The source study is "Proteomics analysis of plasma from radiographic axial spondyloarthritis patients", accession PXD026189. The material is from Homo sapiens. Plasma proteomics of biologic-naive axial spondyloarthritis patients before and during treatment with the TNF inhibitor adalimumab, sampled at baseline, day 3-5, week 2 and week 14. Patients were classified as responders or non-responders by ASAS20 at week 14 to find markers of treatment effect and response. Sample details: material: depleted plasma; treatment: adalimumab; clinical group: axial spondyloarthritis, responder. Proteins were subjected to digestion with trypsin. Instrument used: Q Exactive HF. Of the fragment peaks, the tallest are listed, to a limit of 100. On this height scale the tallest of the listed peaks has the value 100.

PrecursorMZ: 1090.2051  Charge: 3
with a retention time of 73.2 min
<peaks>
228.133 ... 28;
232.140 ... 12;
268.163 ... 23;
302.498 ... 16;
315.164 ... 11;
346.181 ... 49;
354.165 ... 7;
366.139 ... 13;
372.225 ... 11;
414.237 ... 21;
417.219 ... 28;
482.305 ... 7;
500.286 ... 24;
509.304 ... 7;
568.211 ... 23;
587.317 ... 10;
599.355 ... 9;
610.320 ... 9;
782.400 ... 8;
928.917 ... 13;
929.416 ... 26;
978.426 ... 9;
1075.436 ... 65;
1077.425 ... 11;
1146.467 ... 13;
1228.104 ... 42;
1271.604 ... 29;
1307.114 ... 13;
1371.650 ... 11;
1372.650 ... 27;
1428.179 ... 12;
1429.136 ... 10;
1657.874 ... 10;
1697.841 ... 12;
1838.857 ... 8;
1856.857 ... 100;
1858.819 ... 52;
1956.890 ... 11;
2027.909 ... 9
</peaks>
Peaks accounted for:
y2 232.14
y3 346.18
y4 417.22
y5 568.21
y9 1075.44
y10 1146.47
y16 1856.86
y16++ 928.92
y22++ 1228.10
y23++ 1271.60
y24++ 1307.11
y25++ 1371.65
y26++ 1428.18
b4 414.24
b3-H2O 268.16
b5-H2O 509.30
internal-VQ 228.13
internal-SVQ 315.16
internal-PAFLA 500.29
internal-PAFLAV 599.36
y16++ M+1 929.42
Proposed peptide: VSVQLEASPAFLAVPVEKEQAPHC[Carbamidomethyl]IC[Trioxidation]ANGR, 40%; or something else, 60%
Measured neutral mass: 3267.593 Da